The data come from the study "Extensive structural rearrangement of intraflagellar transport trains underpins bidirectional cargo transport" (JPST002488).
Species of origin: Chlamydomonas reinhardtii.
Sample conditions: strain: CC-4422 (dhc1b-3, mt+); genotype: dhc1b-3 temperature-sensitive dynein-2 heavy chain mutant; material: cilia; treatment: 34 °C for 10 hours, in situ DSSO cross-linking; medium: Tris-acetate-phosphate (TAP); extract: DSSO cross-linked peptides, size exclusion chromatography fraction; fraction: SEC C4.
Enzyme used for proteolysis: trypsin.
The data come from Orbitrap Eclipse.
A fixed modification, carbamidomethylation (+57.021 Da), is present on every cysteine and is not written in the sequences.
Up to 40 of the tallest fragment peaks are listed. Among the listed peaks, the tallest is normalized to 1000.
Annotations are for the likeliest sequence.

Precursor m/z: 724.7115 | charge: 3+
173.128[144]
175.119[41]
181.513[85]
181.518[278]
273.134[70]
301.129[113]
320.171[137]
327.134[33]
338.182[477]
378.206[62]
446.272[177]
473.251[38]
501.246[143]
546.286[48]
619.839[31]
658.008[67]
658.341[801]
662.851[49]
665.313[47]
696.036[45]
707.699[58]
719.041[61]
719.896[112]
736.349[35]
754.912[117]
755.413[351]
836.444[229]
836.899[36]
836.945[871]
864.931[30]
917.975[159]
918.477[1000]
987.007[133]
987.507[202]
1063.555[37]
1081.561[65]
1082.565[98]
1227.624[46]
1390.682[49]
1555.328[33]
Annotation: 175.119 is y1 +R, 446.272 is y4 +VTA, 378.206 is y7²⁺ +PPD, 1081.561 is y11, 662.851 is y13²⁺ +SR, 754.912 is y15²⁺ +AL, 836.444 is y16²⁺ +Y, 917.975 is y17²⁺ +Y, 658.008 is y18³⁺ +H, 338.182 is b3 +SIH, 501.246 is b4 +Y, 546.286 is b9²⁺, 1063.555 is y11-H2O, 320.171 is b3-H2O, 1227.624 is b11-H2O, 173.128 is a2, 473.251 is a4, 719.041 is p-NH3³⁺, 273.134 is internal HY-CO, 301.129 is internal HY, 327.134 is internal YY
Putative peptide: SIHYYALSRPGTAPPDVTAR
Posterior probability: 90%
Lower-ranked matches: -
PTMs: none; Theoretical neutral mass: 2171.1124 Da; Mass error: +0.1 ppm; Share of listed intensity explained: 35%; Cleavages seen: 9 of 19; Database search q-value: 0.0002; Source protein: Uncharacterized protein (CHLRE_12g484900v5, A0A2K3D1R4); Location: 129-148; Species: Chlamydomonas reinhardtii; Precursor neutral mass: 2171.113 Da; Order not fixed by the main ion series: S1-I2, A6-L7, S8-R9, P10-A13, P14-D16, V17-A19